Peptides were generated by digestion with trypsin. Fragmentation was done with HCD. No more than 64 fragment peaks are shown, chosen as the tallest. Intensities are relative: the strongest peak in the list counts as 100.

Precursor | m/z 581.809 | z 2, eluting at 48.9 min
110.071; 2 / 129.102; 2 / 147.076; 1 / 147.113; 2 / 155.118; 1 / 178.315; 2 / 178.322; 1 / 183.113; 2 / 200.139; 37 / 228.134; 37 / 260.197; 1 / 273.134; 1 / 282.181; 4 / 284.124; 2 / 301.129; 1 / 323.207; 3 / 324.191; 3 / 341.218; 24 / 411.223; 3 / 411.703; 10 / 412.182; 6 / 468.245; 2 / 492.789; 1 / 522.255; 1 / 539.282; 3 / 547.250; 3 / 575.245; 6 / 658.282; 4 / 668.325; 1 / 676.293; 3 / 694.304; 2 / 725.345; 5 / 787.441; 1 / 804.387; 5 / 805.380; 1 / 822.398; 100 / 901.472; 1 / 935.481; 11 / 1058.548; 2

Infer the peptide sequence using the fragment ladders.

Given a precursor m/z of 581.809 and a charge of 2+, the neutral mass equals 1161.603 Da.

y series | from C-terminus | start H2O + H+ (19.018):
y1 147.113: +128.095 = K
y3 411.223: +264.110 = tentatively T + Y, order unknown
y4 539.282: +128.059 = Q
y5 668.325: +129.043 = E
y6 725.345: +57.020 = G
y7 822.398: +97.053 = P
y8 935.481: +113.083 = L/I
End of the y ladder to MH+: 227.13 = tentatively A + R, or L/I + N, or Q + V, order unknown

b ladder, read from the N-terminal end, beginning with a proton (1.007):
b2 228.134: +227.127 = tentatively A + R, or L/I + N, or Q + V, order unknown
b3 341.218: +113.084 = L/I

Combined: <227.127>LPGEQ<264.110>K. These steps give only the mass of each gap. Each L may be isoleucine.

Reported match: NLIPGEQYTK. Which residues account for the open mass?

Gap 227.127 -> NL (227.127)
Gap 264.110 -> YT (264.111)
Its calculated mass is 1161.603 Da, and the precursor gives 1161.603.

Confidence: firm, 99%
Peak labels:
m/z 129.102: y1-H2O
m/z 147.113: y1
m/z 200.139: a2
m/z 228.134: b2
m/z 284.124: int PGE
m/z 323.207: b3-H2O
m/z 324.191: b3-NH3
m/z 341.218: b3
m/z 411.223: y3
m/z 411.703: y7^2
m/z 412.182: int PGEQ
m/z 468.245: y8^2
m/z 522.255: y4-NH3
m/z 539.282: y4
m/z 575.245: int PGEQY
m/z 668.325: y5
m/z 676.293: int PGEQYT
m/z 725.345: y6
m/z 804.387: y7-H2O
m/z 822.398: y7
m/z 935.481: y8